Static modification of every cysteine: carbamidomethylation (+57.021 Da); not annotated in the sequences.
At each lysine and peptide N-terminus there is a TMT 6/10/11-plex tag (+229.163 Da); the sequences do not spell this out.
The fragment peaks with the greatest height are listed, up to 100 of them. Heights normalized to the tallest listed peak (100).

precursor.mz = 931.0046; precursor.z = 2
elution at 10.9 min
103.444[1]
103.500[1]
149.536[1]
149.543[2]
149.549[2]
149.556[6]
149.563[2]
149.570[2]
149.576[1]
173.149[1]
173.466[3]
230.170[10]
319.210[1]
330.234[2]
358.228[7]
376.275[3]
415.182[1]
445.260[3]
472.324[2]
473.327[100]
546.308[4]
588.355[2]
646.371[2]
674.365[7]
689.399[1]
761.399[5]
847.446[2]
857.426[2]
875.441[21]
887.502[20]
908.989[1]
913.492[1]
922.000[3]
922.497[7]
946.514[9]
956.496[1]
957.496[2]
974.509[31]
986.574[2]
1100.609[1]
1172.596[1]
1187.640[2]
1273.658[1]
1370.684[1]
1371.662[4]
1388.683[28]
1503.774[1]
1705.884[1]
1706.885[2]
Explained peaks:
- 376.275: y1 +K
- 473.327: y2 +P
- 588.355: y3 +D
- 689.399: y4 +T
- 887.502: y6 +PT
- 986.574: y7 +V
- 1100.609: y8 +N
- 1187.640: y9 +S
- 1503.774: y12 +STQ
- 358.228: b1 +Q
- 445.260: b2 +S
- 546.308: b3 +T
- 674.365: b4 +Q
- 761.399: b5 +S
- 875.441: b6 +N
- 974.509: b7 +V
- 1273.658: b10 +PTT
- 1388.683: b11 +D
- 857.426: b6-H2O
- 956.496: b7-H2O
- 1371.662: b11-NH3
- 330.234: a1
- 646.371: a4
- 847.446: a6
- 946.514: a7
- 922.000: precursor-H2O(2+)
- 922.497: precursor-NH3(2+)
- 415.182: internal-PTTD
- 230.170: whole tag
Best match: QSTQSNVPTTDPK
ID confidence: very high, 99%
Molecular formula: C73[13C]8H135N19[15N]2O28 | Calculated monoisotopic mass: 1859.9995 Da | Error: -2.6 ppm | Explained intensity: 89% | Cleavages seen: 11 of 12 | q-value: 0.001 | Residues the ladder does not order: P8-T9

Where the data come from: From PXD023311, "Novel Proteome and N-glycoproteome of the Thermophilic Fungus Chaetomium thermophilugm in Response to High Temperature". Sample from Thermochaetoides thermophila. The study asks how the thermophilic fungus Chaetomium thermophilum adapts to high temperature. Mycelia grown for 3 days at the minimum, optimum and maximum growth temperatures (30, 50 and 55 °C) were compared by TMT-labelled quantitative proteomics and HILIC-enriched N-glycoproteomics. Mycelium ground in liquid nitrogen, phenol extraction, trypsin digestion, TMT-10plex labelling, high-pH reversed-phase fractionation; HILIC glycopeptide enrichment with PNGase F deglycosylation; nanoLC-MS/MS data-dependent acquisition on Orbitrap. Digestion was done with trypsin. Instrument used: Q Exactive Plus. Fragmentation used: HCD.